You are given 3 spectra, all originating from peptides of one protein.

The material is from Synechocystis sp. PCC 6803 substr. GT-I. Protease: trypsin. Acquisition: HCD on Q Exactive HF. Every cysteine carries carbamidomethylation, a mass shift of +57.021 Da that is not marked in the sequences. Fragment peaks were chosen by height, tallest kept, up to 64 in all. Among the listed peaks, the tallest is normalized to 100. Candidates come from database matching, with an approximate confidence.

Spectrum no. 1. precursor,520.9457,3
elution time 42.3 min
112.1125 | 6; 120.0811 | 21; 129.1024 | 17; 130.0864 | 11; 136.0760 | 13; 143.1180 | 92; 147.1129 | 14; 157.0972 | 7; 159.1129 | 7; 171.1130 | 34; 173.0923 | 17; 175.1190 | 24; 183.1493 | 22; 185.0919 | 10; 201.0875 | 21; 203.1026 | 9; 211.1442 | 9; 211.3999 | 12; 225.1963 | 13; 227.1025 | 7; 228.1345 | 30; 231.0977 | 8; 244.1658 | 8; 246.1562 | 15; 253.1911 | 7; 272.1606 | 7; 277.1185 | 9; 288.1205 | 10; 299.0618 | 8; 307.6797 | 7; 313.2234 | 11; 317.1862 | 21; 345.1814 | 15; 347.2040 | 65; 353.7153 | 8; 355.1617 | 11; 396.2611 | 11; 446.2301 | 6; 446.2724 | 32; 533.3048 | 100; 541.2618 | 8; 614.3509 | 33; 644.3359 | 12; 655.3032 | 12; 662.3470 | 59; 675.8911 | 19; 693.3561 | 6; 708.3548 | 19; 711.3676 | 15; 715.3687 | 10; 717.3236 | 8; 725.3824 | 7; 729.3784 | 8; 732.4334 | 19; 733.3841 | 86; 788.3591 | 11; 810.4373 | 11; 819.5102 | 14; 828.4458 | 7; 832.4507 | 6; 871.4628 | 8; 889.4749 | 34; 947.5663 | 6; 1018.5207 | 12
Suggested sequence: GLGLTTEGVAESVTAR
Probability: 99%
Fragment matches: GV-CO internal = 129.1024; a_2 = 143.1180; GV internal = 157.0972; b_2 = 171.1130; TA internal = 173.0923; y_1 = 175.1190; TT-H2O internal = 185.0919; AE internal = 201.0875; TT internal = 203.1026; b_3 = 228.1345; TE internal = 231.0977; y_2 = 246.1562; GLT internal = 272.1606; TEG internal = 288.1205; y_3 = 347.2040; y_4 = 446.2724; y_5 = 533.3048; y_6-H2O = 644.3359; y_6 = 662.3470; b_8-H2O = 711.3676; y_7-H2O = 715.3687; b_8 = 729.3784; y_7 = 733.3841; b_9-H2O = 810.4373; b_9 = 828.4458; y_8 = 832.4507; y_9-H2O = 871.4628; y_9 = 889.4749; y_10 = 1018.5207

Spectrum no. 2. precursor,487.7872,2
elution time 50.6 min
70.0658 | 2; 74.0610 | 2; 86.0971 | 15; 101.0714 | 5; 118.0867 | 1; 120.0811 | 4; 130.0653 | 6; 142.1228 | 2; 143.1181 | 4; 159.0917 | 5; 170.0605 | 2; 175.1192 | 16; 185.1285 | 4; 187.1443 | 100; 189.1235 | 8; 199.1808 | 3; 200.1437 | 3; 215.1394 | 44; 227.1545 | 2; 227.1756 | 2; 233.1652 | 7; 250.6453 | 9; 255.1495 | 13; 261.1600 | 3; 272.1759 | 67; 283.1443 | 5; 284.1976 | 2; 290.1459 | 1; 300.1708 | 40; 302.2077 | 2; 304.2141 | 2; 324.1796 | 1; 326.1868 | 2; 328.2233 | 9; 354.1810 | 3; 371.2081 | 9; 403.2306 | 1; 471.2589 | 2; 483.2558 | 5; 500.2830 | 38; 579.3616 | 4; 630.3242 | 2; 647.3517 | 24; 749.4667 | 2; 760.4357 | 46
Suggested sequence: TILFPLDR
Probability: 99%
Fragment matches: immonium P = 70.0658; a_1 = 74.0610; immonium L/I = 86.0971; immonium F = 120.0811; y_1 = 175.1192; a_2 = 187.1443; IL-CO internal = 199.1808; b_2 = 215.1394; IL internal = 227.1756; LF-CO internal = 233.1652; y_4^2 = 250.6453; LF internal = 261.1600; y_2 = 290.1459; y_5^2 = 324.1796; b_3 = 328.2233; y_3 = 403.2306; y_4-NH3 = 483.2558; y_4 = 500.2830; y_5-NH3 = 630.3242; y_5 = 647.3517; y_6 = 760.4357

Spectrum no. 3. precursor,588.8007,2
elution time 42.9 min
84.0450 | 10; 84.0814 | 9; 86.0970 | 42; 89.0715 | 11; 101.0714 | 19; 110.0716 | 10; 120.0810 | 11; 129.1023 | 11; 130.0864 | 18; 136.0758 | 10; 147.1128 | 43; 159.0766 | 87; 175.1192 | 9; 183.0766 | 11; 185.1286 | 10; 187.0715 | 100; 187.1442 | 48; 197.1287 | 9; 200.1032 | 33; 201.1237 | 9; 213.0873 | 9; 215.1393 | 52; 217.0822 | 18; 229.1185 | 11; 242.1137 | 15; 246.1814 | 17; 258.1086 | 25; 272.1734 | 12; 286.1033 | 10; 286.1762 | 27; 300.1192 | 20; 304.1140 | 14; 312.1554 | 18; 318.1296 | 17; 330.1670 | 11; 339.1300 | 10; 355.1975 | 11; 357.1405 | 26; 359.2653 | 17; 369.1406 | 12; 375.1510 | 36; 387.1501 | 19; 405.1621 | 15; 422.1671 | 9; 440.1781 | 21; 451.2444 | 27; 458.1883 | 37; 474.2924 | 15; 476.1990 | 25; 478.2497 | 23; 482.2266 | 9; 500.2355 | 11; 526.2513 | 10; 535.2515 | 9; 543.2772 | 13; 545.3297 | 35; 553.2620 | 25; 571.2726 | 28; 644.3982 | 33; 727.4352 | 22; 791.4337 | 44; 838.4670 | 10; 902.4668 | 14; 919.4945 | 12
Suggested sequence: DAAQM(+15.99)VADLVK
Probability: 99%
Fragment matches: immonium Q-NH3 = 84.0450; immonium K-NH3 = 84.0814; immonium L/I = 86.0970; immonium Q = 101.0714; y_1-H2O = 129.1023; y_1-NH3 = 130.0864; y_1 = 147.1128; a_2 = 159.0766; b_2 = 187.0715; y_2 = 246.1814; b_3 = 258.1086; y_3 = 359.2653; b_4-NH3 = 369.1406; y_8-H2O^2 = 451.2444; y_4 = 474.2924; y_5 = 545.3297; y_6 = 644.3982; y_7-CH4SO = 727.4352; y_7 = 791.4337; y_8-NH3 = 902.4668; y_8 = 919.4945

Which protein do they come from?
Universal stress protein Sll1654 (sll1654, P72817).

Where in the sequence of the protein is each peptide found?
TILFPLDR (25-32), DAAQMVADLVK (38-48), GLGLTTEGVAESVTAR (129-144).

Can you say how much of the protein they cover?
They cover 22% of the protein, 35 of its 157 residues.